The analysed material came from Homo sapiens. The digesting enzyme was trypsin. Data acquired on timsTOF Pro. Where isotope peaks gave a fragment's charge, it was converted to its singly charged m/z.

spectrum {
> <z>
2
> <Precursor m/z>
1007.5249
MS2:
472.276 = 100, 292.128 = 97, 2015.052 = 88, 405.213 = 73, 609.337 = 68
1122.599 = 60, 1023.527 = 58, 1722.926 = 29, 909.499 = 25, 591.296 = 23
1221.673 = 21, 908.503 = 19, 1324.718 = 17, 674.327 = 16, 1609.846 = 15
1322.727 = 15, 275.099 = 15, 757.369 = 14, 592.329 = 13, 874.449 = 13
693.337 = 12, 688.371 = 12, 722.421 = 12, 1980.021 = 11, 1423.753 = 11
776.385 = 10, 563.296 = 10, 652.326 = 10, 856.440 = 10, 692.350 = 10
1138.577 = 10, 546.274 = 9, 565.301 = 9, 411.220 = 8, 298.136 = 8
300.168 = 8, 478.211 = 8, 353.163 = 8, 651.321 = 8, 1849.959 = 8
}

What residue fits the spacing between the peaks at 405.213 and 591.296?
The peaks are 186.083 apart, matching tryptophan (W) with residue mass 186.079.

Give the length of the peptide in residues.
A total of 16 residues.

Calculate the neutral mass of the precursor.
2013.035 Da, i.e. (m/z − 1.00728) × 2.

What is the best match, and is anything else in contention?
YQIWTTVVDWIHPDLK
Match probability: 99%
Runners-up: n/a

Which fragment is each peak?
- 472.276: y4
- 609.337: y5 +H
- 722.421: y6 +I
- 908.503: y7 +W
- 1023.527: y8 +D
- 1122.599: y9 +V
- 1221.673: y10 +V
- 1322.727: y11 +T
- 1423.753: y12 +T
- 1609.846: y13 +W
- 1722.926: y14 +I
- 292.128: b2 +YQ
- 405.213: b3 +I
- 591.296: b4 +W
- 692.350: b5 +T
- 275.099: b2-NH3
- 674.327: b5-H2O
- 874.449: b7-H2O
- 1849.959: b15-H2O
- 563.296: a4

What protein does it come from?
Complement factor I (CFI, P05156), residues 390 to 405.

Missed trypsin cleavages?
No missed cleavages.

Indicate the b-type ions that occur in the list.
b2, b3, b4 and b5.

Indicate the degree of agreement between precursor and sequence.
Theoretical m/z = 1007.5253, thus error = -0.4 ppm.